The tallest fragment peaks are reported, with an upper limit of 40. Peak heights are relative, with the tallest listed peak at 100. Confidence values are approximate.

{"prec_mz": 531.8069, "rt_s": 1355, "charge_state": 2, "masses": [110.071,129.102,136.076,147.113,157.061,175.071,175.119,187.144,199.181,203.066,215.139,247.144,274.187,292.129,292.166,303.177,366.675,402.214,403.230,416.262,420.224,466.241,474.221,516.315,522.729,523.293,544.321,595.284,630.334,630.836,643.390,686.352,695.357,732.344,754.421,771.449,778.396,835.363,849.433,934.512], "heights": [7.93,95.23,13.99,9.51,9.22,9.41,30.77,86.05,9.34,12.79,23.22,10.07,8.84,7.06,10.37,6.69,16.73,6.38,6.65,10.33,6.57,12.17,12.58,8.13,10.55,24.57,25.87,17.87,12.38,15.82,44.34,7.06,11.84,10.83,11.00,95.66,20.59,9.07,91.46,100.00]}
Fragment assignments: 136.076 [imm(Y)]; 175.119 [y1]; 292.129 [internal YQ]; 292.166 [b2]; 303.177 [y2]; 402.214 [b3-H2O]; 416.262 [y3]; 420.224 [b3]; 523.293 [p-NH3++]; 544.321 [y4]; 643.390 [y5]; 754.421 [y6-NH3]; 771.449 [y6]; 934.512 [y7]
Assignment: KYQVQLQR
Probability: 0.99
PTMs: none; Calculated monoisotopic mass: 1061.5982 Da; Precursor mass error: +1.0 ppm; Share of listed intensity explained: 42%; Cleavages seen: 7 of 7; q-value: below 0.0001; Protein's organism: Sulfurospirillum multivorans; Observed mass: 1061.599 Da; Residues the ladder does not order: none

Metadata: Species in the dataset: Sulfurospirillum multivorans and Sulfurospirillum cavolei NBRC 109482. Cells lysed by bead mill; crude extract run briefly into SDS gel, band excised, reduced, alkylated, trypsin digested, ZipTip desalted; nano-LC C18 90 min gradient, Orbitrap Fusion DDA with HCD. Conditions of this sample: material: cells; extract: crude extract, short SDS gel cleanup. enzyme=trypsin. MS2 spectra: HCD, acquired on Orbitrap Fusion.